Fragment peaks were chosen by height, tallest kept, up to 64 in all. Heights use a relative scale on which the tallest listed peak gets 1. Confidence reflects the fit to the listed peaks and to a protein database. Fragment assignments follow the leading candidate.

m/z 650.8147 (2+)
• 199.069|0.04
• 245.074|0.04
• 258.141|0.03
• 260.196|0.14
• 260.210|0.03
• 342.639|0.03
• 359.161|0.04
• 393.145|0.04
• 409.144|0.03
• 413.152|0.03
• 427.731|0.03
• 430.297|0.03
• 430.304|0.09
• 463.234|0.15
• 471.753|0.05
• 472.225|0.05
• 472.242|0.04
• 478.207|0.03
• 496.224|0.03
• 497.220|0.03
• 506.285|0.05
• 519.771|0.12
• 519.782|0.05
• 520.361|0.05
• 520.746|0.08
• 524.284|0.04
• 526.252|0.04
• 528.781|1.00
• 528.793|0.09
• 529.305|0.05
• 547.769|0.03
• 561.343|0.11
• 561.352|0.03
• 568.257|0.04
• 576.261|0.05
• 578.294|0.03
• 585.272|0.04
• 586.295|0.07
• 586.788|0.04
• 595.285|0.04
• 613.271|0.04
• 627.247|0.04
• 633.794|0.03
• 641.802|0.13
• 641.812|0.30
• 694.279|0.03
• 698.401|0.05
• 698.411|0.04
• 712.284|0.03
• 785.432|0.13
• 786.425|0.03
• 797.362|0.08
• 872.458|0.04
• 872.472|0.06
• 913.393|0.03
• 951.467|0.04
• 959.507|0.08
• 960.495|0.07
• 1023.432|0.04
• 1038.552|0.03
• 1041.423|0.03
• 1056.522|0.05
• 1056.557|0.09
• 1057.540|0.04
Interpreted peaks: y2 = 260.20 | y4 = 430.30 | y5 = 561.34 | y6 = 698.40 | y7 = 785.43 | y8 = 872.47 | y9 = 959.51 | y10 = 1056.56 | y10++ = 528.78 | y11++ = 586.30 | b2 = 245.07 | b10 = 1041.42 | b11++ = 585.27 | y8-H2O++ = 427.73 | y10-H2O = 1038.55 | y10-H2O++ = 519.77 | b10-H2O = 1023.43 | b11-H2O++ = 576.26 | prec-H2O++ = 641.81
Best candidate: EDPSSSHMGIKI [0.99]
Mass error: +1.5 ppm
Explained intensity: 55%
Observed mass: 1299.615 Da
Order taken from the database: G9-I10

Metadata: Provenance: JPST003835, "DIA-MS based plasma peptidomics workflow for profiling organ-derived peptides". Organism: Mus musculus. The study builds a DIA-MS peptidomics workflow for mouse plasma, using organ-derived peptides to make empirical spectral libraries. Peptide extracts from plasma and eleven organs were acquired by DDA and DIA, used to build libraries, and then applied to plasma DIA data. Sample details: material: muscle; extract: endogenous peptide extract. The samples were not digested with a protease. The instrument was timsTOF HT.